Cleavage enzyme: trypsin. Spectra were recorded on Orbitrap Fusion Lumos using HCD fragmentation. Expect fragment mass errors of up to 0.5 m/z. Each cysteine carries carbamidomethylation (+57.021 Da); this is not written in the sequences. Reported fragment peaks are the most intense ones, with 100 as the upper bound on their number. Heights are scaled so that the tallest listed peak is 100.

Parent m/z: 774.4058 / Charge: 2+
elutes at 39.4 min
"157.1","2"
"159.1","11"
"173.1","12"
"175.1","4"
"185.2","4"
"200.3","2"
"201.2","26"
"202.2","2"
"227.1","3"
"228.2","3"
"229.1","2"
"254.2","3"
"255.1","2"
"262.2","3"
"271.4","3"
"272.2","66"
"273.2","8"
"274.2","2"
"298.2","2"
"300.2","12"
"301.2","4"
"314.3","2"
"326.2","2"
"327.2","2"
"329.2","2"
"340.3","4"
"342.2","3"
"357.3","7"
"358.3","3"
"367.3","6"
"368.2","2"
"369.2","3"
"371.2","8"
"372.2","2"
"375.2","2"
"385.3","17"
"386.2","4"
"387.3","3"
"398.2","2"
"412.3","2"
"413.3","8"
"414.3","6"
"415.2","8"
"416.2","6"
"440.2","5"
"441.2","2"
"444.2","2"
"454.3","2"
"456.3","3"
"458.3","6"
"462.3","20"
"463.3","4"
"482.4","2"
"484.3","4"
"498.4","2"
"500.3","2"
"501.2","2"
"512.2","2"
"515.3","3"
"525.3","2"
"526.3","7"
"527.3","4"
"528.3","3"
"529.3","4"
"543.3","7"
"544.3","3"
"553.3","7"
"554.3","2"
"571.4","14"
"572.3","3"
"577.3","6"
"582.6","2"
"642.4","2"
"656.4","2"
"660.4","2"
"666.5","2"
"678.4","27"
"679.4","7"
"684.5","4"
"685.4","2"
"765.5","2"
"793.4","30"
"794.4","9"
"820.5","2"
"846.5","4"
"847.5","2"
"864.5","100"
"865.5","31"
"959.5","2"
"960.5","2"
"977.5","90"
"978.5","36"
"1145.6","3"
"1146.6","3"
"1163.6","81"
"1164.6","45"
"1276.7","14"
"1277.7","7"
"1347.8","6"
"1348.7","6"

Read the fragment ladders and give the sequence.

Precursor at m/z 774.4058 and 2+, hence neutral mass 1546.797 Da.

y fragments, read from the C-terminus, starting with one water and one proton (19.018):
y1 175.1: +156.1 = R
y2 262.2: +87.1 = S
y3 375.2: +113.0 = L/I
y4 462.3: +87.1 = S
y5 577.3: +115.0 = D
y6 678.4: +101.1 = T
y7 793.4: +115.0 = D
y8 864.5: +71.1 = A
y9 977.5: +113.0 = L/I
y10 1163.6: +186.1 = W
y11 1276.7: +113.1 = L/I
y12 1347.8: +71.1 = A
Delta mass, final y ion to intact peptide (MH+): 200.0 = a gap, perhaps A + E, or L/I + S, or T + V

The b ladder begins at 1.007 (a proton) and is read from the N-terminus:
b2 201.2: +200.2 = a gap, perhaps A + E, or L/I + S, or T + V
b3 272.2: +71.0 = A
b4 385.3: +113.1 = L/I
b5 571.4: +186.1 = W
b6 684.5: +113.1 = L/I

The steps fix [200.2]ALWLADTDSLSR, where a mass stands for residues that they leave open. Read L as L or I.

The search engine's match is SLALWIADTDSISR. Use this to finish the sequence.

200.2 = SL (calculated 200.116)
Total: 1546.799 Da calculated, 1546.797 Da from the precursor.

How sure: very high, 99%
Peak identities: 157.1 y1-H2O; 159.1 imm. W; 173.1 a2; 175.1 y1; 201.2 b2; 254.2 b3-H2O; 262.2 y2; 272.2 b3; 367.3 b4-H2O; 368.2 b4-H2O isotope; 375.2 y3; 385.3 b4; 386.2 b4 isotope; 444.2 y4-H2O; 462.3 y4; 463.3 y4 isotope; 543.3 a5; 553.3 b5-H2O; 571.4 b5; 572.3 b5 isotope; 577.3 y5; 678.4 y6; 679.4 y6 isotope; 684.5 b6; 685.4 b6 isotope; 765.5 parent-H2O^2; 793.4 y7; 794.4 y7 isotope; 846.5 y8-H2O; 864.5 y8; 865.5 y8 isotope; 959.5 y9-H2O; 977.5 y9; 978.5 y9 isotope; 1146.6 y10-NH3; 1163.6 y10; 1164.6 y10 isotope; 1276.7 y11; 1277.7 y11 isotope; 1347.8 y12; 1348.7 y12 isotope